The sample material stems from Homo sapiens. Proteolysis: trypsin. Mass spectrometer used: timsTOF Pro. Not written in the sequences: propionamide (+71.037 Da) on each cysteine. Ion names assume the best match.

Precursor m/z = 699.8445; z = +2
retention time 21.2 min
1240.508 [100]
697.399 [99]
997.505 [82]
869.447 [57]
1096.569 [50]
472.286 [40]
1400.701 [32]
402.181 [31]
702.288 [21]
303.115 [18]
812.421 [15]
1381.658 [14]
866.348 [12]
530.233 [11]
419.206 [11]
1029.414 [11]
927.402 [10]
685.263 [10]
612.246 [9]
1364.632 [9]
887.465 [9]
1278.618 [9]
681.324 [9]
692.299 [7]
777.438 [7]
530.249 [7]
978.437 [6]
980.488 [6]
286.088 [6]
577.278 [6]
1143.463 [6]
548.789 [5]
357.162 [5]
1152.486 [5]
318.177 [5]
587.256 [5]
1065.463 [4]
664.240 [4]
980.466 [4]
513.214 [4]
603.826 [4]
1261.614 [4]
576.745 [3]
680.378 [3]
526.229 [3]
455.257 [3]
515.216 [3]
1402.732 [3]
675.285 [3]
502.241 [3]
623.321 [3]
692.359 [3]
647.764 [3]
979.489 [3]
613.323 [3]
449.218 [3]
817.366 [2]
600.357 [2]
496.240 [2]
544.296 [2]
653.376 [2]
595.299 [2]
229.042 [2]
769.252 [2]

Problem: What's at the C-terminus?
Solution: Arginine (R).

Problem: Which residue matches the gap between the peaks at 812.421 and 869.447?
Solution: The separation is 57.026, consistent with glycine (G) at residue mass 57.021.

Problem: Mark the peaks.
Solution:
mz,ion
472.286,y4
600.357,y5
697.399,y6
812.421,y7
869.447,y8
997.505,y9
1096.569,y10
548.789,y10++
303.115,b2
402.181,b3
530.233,b4
587.256,b5
702.288,b6
927.402,b8
455.257,y4-NH3
680.378,y6-NH3
979.489,y9-H2O
980.488,y9-NH3
603.826,y11-H2O++
286.088,b2-NH3
513.214,b4-NH3
685.263,b6-NH3
502.241,a4

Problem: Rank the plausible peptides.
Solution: {"CQVQGDPQPTVR": "secure, 99%"}

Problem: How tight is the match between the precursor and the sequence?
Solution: Expected m/z 699.8434; deviation +1.6 ppm.

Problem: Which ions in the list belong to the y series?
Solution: y4, y5, y6, y7, y8, y9 and y10.

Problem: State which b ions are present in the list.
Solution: b2, b3, b4, b5, b6 and b8.